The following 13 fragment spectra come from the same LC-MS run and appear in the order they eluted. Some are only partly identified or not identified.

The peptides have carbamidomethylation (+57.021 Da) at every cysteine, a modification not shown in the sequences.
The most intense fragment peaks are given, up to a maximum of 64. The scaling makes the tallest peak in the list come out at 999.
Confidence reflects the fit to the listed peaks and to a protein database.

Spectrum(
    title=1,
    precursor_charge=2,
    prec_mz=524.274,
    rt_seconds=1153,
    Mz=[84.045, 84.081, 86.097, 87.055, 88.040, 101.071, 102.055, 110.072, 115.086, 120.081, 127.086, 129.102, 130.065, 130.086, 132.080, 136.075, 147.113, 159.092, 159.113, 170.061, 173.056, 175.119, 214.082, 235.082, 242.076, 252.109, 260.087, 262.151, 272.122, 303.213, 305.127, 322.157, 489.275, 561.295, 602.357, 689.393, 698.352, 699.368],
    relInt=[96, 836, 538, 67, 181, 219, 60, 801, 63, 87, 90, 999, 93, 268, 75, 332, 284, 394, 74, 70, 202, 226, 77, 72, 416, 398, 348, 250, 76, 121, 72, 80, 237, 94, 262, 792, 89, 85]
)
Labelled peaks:
84.081,imm(K-17)
86.097,imm(L/I)
88.040,a(1)
129.102,y(1)-18
130.086,y(1)-17
147.113,y(1)
173.056,b(2)
242.076,b(3)-18
260.087,b(3)
303.213,y(2)
489.275,y(4)
602.357,y(5)
689.393,y(6)
Best candidate: DGSVSLADRK [0.99]
Mods: none | Protein match: Protein kinase domain-containing protein (DPMN_067471, A0A9D4BTK8) | Species: Dreissena polymorpha

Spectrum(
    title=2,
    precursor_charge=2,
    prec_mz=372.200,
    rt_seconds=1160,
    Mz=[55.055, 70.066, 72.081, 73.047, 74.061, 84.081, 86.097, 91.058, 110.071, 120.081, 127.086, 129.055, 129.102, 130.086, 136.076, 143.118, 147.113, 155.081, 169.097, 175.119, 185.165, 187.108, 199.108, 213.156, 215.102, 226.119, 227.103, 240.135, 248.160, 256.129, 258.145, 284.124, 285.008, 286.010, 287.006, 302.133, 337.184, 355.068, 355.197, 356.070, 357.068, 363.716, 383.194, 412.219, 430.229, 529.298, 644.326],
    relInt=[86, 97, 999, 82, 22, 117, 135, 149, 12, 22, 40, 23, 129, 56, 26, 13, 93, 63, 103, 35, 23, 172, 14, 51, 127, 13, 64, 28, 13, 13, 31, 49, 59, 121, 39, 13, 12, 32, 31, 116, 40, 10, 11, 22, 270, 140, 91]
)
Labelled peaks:
70.066,imm(P)
72.081,imm(V)
84.081,imm(K-17)
127.086,int GP-28
129.102,y(1)-18
130.086,y(1)-17
147.113,y(1)
155.081,int GP
187.108,a(2)
199.108,int PE-28
215.102,b(2)
227.103,int PE
258.145,y(2)-18
284.124,int GPE
355.197,y(3)-18
383.194,int VGPE
412.219,y(4)-18
430.229,y(4)
529.298,y(5)
644.326,y(6)
Best candidate: VDVGPEK [0.80]

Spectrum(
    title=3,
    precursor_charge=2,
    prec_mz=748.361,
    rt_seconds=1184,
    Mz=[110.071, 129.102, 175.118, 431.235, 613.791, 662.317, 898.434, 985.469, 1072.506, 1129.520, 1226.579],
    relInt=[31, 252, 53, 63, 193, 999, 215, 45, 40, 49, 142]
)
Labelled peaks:
175.118,y(1)
431.235,y(3)
613.791,y(12)(2+)
662.317,y(13)(2+)
898.434,y(8)
985.469,y(9)
1072.506,y(10)
1129.520,y(11)
1226.579,y(12)
Best candidate: ATPPGSSPGPTDQQR [0.99]
Mods: none | Protein match: MARVEL domain-containing protein (DPMN_004830, A0A9D4MP70) | Species: Dreissena polymorpha

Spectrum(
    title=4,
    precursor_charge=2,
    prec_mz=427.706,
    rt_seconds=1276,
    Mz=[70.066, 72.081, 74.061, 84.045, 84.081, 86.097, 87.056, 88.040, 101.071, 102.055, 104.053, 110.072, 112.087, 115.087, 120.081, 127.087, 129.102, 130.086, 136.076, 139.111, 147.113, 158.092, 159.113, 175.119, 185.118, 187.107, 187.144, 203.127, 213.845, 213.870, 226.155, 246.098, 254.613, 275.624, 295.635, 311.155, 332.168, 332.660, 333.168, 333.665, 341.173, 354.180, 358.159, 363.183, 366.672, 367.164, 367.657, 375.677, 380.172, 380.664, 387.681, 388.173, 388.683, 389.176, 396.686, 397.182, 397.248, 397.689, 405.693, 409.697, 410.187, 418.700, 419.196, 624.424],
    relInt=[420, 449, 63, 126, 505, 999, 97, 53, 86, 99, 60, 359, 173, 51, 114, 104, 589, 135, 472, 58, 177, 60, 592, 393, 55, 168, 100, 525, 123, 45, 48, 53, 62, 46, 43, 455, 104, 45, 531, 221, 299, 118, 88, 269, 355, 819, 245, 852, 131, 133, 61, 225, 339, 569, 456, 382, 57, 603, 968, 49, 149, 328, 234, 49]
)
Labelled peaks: nothing assigned
Best candidate: none found

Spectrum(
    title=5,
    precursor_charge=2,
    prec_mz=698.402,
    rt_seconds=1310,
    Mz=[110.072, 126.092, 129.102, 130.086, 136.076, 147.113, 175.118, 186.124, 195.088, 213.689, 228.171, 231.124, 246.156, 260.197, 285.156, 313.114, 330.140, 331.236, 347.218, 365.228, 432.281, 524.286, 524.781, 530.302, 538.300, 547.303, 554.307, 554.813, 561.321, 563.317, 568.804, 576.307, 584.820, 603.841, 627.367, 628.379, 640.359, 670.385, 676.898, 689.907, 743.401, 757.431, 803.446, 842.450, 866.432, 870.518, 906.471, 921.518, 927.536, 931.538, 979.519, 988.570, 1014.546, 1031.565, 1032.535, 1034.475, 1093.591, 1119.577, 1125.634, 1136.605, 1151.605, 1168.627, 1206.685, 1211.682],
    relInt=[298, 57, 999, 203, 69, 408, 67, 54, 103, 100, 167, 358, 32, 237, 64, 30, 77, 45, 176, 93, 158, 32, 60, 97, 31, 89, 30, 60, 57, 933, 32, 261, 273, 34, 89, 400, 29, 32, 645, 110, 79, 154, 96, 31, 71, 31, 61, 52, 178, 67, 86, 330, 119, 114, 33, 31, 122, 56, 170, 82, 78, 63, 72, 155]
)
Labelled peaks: nothing assigned
Best candidate: no confident match

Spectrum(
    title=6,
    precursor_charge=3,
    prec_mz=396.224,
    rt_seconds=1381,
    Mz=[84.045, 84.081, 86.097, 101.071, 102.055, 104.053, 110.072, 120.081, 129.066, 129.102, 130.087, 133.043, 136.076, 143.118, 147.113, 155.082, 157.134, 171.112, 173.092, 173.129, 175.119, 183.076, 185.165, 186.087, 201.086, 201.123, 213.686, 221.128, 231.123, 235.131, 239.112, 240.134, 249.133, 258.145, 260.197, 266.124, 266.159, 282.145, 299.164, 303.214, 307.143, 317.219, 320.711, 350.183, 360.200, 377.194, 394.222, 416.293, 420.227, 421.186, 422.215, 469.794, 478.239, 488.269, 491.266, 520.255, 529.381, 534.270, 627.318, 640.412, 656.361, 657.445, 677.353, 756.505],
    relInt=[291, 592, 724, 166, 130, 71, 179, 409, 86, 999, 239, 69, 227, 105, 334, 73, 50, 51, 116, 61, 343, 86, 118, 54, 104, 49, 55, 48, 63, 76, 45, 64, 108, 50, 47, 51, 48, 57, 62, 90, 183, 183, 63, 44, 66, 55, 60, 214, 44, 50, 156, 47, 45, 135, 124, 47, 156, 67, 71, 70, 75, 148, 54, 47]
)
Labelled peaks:
84.045,imm(E-18)
84.081,imm(K-17)
86.097,imm(L/I)
101.071,imm(Q)
102.055,imm(E)
110.072,imm(H)
120.081,imm(F)
129.102,y(1)-18
130.087,y(1)-17
147.113,y(1)
249.133,b(2)-17
260.197,y(2)
266.159,b(2)
317.219,y(3)
350.183,b(3)-17
656.361,y(6)-17
Best candidate: KHTFQEVGLK [0.85]
Mods: none | Protein match: Vacuolar protein sorting-associated protein 41 homolog (DPMN_060078, A0A9D4C4Y4) | Species: Dreissena polymorpha

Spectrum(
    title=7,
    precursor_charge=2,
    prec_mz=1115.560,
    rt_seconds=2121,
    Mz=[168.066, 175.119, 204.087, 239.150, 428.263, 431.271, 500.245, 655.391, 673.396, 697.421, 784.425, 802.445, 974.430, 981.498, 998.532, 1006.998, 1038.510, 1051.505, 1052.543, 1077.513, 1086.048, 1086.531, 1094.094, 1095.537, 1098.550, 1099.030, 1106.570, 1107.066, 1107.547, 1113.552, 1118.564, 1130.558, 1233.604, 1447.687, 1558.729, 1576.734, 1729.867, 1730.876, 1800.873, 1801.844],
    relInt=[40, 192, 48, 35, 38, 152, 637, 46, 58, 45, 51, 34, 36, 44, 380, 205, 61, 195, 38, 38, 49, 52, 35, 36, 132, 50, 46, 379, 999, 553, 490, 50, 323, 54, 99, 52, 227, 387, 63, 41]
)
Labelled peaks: nothing assigned
Best candidate: unknown

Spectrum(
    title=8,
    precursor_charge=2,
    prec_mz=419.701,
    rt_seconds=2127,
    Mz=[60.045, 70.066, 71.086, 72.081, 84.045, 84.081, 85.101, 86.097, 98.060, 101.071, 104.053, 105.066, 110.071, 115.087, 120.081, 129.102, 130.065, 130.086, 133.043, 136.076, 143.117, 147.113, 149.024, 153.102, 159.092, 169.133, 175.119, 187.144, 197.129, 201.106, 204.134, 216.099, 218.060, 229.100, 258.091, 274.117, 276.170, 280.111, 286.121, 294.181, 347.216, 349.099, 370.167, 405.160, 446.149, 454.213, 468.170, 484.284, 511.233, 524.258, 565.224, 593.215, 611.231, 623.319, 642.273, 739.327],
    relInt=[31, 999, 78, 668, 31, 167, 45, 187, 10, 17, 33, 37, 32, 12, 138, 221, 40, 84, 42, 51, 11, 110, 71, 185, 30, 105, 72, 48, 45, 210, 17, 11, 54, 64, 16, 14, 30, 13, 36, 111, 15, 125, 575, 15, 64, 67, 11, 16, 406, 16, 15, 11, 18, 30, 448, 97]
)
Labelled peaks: nothing assigned
Best candidate: no reliable match

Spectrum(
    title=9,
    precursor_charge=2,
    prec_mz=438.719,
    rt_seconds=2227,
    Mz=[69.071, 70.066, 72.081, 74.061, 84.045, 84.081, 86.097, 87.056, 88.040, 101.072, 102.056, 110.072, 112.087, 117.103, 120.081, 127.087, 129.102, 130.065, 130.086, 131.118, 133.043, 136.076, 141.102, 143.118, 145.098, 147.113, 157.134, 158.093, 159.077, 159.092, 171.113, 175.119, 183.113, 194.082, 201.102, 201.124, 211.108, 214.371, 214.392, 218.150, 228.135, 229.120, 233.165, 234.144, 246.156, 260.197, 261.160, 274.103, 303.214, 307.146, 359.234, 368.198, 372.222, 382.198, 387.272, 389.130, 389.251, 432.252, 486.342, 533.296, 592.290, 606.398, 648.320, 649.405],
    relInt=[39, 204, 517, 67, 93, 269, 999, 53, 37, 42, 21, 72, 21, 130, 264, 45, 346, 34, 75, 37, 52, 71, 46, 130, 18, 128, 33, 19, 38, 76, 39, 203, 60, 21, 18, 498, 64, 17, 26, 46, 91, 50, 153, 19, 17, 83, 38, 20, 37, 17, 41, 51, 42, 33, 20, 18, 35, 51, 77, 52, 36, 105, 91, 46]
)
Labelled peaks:
74.061,imm(T)
84.081,imm(K-17)
86.097,imm(L/I)
88.040,a(1)
129.102,y(1)-18
130.086,y(1)-17
147.113,y(1)
201.124,a(2)
211.108,b(2)-18
229.120,b(2)
260.197,y(2)
274.103,int DTG
389.130,int DTGD
432.252,y(4)
533.296,y(5)
648.320,y(6)
Best candidate: DLDTGDLK [0.70]; DLDEGSLK [0.10]

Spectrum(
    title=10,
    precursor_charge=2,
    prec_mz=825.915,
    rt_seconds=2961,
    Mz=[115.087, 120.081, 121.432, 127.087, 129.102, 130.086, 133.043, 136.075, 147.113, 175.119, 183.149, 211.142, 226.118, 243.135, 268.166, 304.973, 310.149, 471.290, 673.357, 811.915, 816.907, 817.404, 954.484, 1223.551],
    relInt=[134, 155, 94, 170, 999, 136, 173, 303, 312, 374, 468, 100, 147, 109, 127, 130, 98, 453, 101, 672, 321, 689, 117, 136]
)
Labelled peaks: nothing assigned
Best candidate: no confident match

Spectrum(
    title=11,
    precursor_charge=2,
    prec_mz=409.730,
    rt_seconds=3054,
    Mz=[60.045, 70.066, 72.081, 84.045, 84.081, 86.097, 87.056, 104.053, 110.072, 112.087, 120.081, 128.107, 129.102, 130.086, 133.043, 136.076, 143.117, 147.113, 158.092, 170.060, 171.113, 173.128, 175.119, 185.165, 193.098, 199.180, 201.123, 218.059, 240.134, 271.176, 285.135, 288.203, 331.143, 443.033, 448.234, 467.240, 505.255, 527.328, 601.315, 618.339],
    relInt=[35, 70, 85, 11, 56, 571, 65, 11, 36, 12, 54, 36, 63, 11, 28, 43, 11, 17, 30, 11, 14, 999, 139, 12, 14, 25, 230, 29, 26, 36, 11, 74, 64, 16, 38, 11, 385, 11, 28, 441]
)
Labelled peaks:
60.045,a(1)
86.097,imm(L/I)
112.087,imm(R-17)
133.043,imm(C(cam))
143.117,int LG-28
158.092,y(1)-17
171.113,int LG
173.128,a(2)
175.119,y(1)
201.123,b(2)
218.059,int GC
271.176,y(2)-17
288.203,y(2)
331.143,int LGC
448.234,y(3)
505.255,y(4)
601.315,y(5)-17
618.339,y(5)
Best candidate: SLLGCLR [0.90]
Mods: only the fixed ones

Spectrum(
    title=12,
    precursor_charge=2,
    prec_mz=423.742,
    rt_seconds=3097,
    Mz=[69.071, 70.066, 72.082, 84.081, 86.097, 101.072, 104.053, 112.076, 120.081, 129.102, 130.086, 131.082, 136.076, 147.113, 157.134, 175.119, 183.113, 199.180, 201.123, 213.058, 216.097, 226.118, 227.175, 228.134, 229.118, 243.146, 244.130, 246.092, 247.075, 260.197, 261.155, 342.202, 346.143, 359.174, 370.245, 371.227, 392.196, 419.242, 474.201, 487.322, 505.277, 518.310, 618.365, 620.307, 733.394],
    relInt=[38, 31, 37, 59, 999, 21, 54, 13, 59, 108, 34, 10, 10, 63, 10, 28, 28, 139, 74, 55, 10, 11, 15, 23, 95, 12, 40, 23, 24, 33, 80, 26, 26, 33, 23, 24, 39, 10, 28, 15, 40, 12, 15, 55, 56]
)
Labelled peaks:
84.081,imm(K-17)
86.097,imm(L/I)
104.053,imm(M)
129.102,y(1)-18
130.086,y(1)-17
147.113,y(1)
199.180,a(2)
201.123,int LD-28
227.175,b(2)
229.118,int LD
243.146,y(2)-18
244.130,y(2)-17
246.092,int MN
261.155,y(2)
342.202,b(3)
359.174,int LMN
392.196,y(3)
474.201,int DLMN
505.277,y(4)
620.307,y(5)
733.394,y(6)
Best candidate: ILDLMNK [0.90]
Mods: none

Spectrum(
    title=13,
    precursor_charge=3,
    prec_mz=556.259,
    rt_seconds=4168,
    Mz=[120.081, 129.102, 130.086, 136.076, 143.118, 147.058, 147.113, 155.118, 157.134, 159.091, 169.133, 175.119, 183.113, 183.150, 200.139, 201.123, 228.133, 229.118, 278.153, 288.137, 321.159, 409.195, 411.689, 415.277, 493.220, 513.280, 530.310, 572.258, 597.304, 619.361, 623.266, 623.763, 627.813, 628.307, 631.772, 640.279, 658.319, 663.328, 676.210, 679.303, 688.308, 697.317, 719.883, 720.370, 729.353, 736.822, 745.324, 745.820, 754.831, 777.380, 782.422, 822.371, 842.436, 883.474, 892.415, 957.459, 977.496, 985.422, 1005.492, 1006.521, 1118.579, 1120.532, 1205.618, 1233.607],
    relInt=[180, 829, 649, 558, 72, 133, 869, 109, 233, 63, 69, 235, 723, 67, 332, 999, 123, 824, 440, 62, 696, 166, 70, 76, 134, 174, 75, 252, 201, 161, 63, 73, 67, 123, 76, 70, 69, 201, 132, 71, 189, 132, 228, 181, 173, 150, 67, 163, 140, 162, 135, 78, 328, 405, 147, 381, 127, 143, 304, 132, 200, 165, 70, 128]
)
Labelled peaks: nothing assigned
Best candidate: no peptide assigned

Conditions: The biological source of the sample is Dreissena polymorpha. Digestion was done with trypsin. Mass spectrometer used: Q Exactive.